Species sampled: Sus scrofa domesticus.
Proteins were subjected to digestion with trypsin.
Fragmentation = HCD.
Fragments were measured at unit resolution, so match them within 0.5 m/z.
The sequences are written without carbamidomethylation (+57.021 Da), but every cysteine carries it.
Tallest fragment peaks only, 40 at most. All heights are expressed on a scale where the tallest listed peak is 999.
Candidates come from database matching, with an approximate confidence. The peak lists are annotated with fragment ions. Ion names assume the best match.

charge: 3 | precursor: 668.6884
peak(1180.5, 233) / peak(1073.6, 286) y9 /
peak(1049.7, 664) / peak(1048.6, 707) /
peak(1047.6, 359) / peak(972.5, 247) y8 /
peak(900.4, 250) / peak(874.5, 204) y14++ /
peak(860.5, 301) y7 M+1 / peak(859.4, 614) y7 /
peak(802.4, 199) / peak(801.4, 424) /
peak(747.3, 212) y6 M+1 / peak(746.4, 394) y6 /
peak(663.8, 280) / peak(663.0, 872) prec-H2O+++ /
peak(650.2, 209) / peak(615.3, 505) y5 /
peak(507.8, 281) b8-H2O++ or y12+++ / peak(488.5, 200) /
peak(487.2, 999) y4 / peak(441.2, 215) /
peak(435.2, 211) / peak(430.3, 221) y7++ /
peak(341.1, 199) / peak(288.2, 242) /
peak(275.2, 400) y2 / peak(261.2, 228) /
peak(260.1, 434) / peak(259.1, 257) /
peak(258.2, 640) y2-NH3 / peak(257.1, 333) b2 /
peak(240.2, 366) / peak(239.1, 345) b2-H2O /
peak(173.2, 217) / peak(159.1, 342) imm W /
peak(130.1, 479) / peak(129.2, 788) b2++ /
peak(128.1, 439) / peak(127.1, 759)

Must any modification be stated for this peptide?
No modifications to list.

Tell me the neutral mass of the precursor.
It comes to 2003.043 Da, via (m/z − 1.00728) × 3.

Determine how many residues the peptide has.
16 residues long.

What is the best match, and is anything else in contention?
QKNLCTWTILMKPDQK (prob. 0.99)

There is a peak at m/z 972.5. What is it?
The peak at m/z 972.5 is the ion y8, which here means the last 8 residues (ILMKPDQK), charge 1+.